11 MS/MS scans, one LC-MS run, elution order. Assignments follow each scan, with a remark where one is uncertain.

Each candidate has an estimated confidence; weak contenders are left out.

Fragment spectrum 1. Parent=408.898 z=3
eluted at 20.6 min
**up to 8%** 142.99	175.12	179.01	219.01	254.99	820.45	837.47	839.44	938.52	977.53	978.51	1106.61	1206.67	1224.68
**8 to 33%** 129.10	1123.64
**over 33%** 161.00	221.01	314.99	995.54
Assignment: TKGTSSFGKRR (confidence 99%)
Explained intensity: 28%
Source protein: Large ribosomal subunit protein eL37 (RPL37, P61927)
Location: 2-12
Assigned peaks: 175.12: y1 | 837.47: y7 | 938.52: y8 | 995.54: y9 | 1123.64: y10 | 820.45: y7-NH3 | 977.53: y9-H2O | 978.51: y9-NH3 | 1106.61: y10-NH3 | 1224.68: precursor

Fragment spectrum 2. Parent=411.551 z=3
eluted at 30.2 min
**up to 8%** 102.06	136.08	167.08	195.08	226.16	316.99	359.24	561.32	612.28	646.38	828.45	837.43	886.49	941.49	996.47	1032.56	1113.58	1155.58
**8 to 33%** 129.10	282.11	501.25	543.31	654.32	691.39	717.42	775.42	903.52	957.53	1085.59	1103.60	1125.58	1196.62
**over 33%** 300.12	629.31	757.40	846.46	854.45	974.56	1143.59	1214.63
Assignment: EEKEKLKEEA (confidence 95%)
Explained intensity: 31%
Source protein: Chromatin assembly factor 1 subunit A (CHAF1A, Q13111)
Location: 355-364
Assigned peaks: 717.42: y6 | 846.46: y7 | 974.56: y8 | 1103.60: y9 | 1143.59: b9 | 828.45: y7-H2O | 957.53: y8-NH3 | 1085.59: y9-H2O | 1125.58: b9-H2O | 102.06: a1

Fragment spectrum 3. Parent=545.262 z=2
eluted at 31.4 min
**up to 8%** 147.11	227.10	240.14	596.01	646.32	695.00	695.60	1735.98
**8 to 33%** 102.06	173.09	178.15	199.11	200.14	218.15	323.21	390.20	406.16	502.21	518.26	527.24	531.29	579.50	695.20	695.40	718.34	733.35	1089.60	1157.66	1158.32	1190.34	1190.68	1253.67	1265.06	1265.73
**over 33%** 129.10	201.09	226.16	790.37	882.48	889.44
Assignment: AEVGSDGERVA (confidence 99%)
Explained intensity: 31%
Source protein: F-box only protein 10 (FBXO10, Q9UK96)
Location: 338-348
Assigned peaks: 531.29: y5 | 646.32: y6 | 733.35: y7 | 790.37: y8 | 889.44: y9 | 201.09: b2 | 173.09: a2 | 102.06: imm(E)

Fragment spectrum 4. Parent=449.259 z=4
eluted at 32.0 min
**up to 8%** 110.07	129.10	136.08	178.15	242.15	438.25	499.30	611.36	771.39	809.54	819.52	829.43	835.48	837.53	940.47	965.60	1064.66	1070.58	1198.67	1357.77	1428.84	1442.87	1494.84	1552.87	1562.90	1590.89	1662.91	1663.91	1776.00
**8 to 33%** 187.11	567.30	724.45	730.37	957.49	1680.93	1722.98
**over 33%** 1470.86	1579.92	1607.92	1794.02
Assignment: none found

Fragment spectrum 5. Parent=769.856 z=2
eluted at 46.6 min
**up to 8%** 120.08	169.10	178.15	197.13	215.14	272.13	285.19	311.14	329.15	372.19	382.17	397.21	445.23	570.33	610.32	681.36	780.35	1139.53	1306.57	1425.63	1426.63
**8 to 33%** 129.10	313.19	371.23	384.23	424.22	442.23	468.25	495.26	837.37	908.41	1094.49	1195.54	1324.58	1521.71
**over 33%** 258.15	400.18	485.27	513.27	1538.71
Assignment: LTETWAGSHSMRY (confidence 99%)
Explained intensity: 29%
Assigned peaks: 780.35: y6 | 837.37: y7 | 908.41: y8 | 1094.49: y9 | 1195.54: y10 | 1324.58: y11 | 1425.63: y12 | 215.14: b2 | 445.23: b4 | 1306.57: y11-H2O | 197.13: b2-H2O | 1538.71: precursor | 1426.63: y12 M+1

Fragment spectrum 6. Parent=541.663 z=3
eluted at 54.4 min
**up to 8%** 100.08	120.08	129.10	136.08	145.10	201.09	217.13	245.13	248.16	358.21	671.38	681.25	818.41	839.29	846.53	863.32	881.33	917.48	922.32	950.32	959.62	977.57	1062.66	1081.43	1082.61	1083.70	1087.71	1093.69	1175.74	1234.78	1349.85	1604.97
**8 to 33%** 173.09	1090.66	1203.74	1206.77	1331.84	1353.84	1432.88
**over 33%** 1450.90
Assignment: ATPFLVVRHQLLKT (confidence 90%)
Explained intensity: 63%
Source protein: Cytochrome c oxidase subunit 7C, mitochondrial (COX7C, P15954)
Location: 50-63
Assigned peaks: 248.16: y2 | 1093.69: y9 | 1206.77: y10 | 1353.84: y11 | 1450.90: y12 | 173.09: b2 | 1432.88: y12-H2O | 145.10: a2 | 217.13: int. PF-CO | 245.13: int. PF | 358.21: int. PFL | 120.08: imm(F)

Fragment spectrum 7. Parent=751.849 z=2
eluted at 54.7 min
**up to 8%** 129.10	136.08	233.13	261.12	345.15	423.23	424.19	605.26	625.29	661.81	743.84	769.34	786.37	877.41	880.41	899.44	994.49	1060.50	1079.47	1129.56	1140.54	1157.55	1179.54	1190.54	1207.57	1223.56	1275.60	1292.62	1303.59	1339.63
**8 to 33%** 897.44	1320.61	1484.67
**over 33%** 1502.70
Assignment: none found

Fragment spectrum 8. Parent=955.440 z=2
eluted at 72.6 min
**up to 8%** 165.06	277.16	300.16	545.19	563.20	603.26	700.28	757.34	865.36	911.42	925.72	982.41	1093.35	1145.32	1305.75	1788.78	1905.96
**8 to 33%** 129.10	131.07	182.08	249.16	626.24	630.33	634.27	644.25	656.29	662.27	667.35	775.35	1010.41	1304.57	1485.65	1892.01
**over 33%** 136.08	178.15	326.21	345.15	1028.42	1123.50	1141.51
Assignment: no reliable match

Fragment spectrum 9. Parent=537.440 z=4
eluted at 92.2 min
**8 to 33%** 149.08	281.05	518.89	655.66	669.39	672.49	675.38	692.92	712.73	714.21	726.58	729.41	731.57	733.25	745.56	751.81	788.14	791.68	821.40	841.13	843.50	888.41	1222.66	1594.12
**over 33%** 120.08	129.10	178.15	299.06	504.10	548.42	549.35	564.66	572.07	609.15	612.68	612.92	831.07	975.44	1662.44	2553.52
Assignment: no reliable match

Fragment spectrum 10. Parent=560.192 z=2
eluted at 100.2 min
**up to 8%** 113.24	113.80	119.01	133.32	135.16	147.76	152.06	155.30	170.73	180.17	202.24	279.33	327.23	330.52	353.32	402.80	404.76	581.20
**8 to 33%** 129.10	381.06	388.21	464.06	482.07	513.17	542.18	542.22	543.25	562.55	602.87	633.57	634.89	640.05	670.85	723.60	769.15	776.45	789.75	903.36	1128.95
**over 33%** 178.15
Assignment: no reliable match

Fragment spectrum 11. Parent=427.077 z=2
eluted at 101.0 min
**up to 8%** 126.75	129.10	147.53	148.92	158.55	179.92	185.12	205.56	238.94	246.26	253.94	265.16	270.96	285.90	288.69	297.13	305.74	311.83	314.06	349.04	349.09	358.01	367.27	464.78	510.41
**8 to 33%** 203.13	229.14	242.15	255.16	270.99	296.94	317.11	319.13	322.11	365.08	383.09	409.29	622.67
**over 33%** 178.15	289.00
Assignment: no confident match

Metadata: Sample organism: Homo sapiens. Sample details: strain: HCT116; material: colon cancer cells. The samples were not digested with a protease. Analysis was carried out on Orbitrap Fusion Lumos.